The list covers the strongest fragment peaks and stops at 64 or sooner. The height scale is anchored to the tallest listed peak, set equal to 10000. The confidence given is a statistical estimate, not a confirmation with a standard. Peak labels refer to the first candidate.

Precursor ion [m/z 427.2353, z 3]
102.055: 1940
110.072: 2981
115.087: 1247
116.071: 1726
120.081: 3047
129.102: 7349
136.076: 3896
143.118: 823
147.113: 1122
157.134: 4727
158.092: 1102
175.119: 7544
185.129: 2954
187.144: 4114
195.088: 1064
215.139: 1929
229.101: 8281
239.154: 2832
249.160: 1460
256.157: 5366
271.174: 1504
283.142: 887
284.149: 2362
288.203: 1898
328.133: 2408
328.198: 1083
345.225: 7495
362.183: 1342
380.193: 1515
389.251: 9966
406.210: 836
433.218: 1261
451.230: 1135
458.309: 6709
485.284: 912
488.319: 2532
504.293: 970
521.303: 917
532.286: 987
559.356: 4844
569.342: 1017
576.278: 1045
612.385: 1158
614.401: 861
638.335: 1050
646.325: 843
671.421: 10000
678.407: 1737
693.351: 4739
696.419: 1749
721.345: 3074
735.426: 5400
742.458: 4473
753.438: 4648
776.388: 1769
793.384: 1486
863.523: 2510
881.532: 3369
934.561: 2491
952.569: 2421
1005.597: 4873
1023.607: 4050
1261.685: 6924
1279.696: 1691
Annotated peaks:
| m/z | ion |
|---|---|
| 175.12 | y1 +R |
| 345.23 | y3 +AV |
| 458.31 | y4 +I |
| 559.36 | y5 +T |
| 696.42 | y6 +H |
| 753.44 | y7 +G |
| 881.53 | y8 +K |
| 952.57 | y9 +A |
| 1023.61 | y10 +A |
| 328.13 | b3 +C(pyrocam)LA |
| 721.35 | b7 |
| 158.09 | y1-NH3 |
| 328.20 | y3-NH3 |
| 271.17 | y5-H2O^2 |
| 678.41 | y6-H2O |
| 735.43 | y7-H2O |
| 863.52 | y8-H2O |
| 934.56 | y9-H2O |
| 1005.60 | y10-H2O |
| 229.10 | a2 |
| 693.35 | a7 |
| 1279.70 | parent |
| 157.13 | internal LA-CO |
| 185.13 | internal LA |
| 187.14 | internal TI-CO |
| 195.09 | internal GH |
| 215.14 | internal TI |
| 110.07 | Imm-H |
ID: C(pyrocam)LAAKGHTIAVR (prob. 75%)
Measured neutral mass: 1278.684 Da

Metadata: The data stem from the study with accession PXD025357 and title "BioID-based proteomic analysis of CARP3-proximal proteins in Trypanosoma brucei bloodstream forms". Organism: Trypanosoma brucei. Sample conditions: material: cells; time: bloodstream form. Enzymatic digestion was performed using trypsin. Instrument used: Q Exactive. Processing: isotope clusters collapsed and converted to charge 1; other peaks left as measured.